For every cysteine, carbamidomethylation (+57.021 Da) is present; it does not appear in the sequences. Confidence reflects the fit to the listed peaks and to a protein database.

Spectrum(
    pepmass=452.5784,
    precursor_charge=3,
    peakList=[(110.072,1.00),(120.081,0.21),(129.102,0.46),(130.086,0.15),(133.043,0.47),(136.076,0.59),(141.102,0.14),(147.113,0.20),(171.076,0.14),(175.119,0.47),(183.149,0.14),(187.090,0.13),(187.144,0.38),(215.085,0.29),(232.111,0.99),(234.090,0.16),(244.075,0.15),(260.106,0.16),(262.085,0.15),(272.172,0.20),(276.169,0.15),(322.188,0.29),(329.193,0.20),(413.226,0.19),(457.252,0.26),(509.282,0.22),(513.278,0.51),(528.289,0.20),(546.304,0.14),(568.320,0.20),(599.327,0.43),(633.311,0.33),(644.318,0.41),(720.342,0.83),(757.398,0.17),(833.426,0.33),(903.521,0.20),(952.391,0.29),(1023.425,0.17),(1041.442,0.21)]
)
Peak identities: y1+ +R 175.119, y2+ +P 272.172, y4+ +QQ 528.289, y5+ +A 599.327, b4+ 513.278, b5+ +M 644.318, b6+ +I 757.398
Possible sequences:
#1 IRQDMIAQQPR (prob. 99%)
Molecular formula: C56H98N20O17S
Calculated mass: 1354.7140 Da
Cleavages seen: 6 of 10
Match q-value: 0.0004
Precursor neutral mass: 1354.713 Da

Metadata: The study covers Spodoptera frugiperda and Trichoplusia ni. enzyme=trypsin. Charge deconvolution was applied to those fragments whose charge was readable.